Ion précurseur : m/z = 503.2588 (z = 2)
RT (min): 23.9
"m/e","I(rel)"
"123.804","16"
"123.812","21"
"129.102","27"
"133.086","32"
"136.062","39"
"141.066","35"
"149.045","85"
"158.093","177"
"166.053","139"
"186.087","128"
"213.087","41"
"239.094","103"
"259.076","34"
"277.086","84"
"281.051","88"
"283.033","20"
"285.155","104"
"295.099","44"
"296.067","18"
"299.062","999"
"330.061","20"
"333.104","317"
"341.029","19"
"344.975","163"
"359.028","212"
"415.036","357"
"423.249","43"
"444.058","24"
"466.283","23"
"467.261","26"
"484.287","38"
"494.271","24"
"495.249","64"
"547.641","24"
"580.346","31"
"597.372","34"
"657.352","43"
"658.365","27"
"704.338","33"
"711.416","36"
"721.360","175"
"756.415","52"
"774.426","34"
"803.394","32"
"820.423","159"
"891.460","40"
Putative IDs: {"NAVKALNEM(ox)": "99%"}
Modified residues: oxidation on M9
Formula: C41H72N12O15S
Bond coverage: 7 of 8
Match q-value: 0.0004
Precursor neutral mass: 1004.503 Da
Order taken from the database: K4-A5
Fragment annotation: 158.093 -> a2+ | 166.053 -> y1+ | 186.087 -> b2+ | 277.086 -> y2-H2O+ | 285.155 -> b3+ | 295.099 -> y2+ | 467.261 -> b5-NH3+ | 484.287 -> b5+ | 580.346 -> b6-NH3+ | 597.372 -> b6+ | 711.416 -> b7+ | 721.360 -> y6+ | 803.394 -> y7-NH3+ | 820.423 -> y7+ | 891.460 -> y8+

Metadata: Source organism: Homo sapiens. The sample: strain: C1R.B*35:01; material: B-lymphoblastoid cells; genotype: transfected with HLA-B*35:01; treatment: uninfected; extract: HLA class I peptides immunopurified with W6/32 antibody; fraction: pool 4. Prep note: protease digestion skipped. The spectra were recorded on Q Exactive.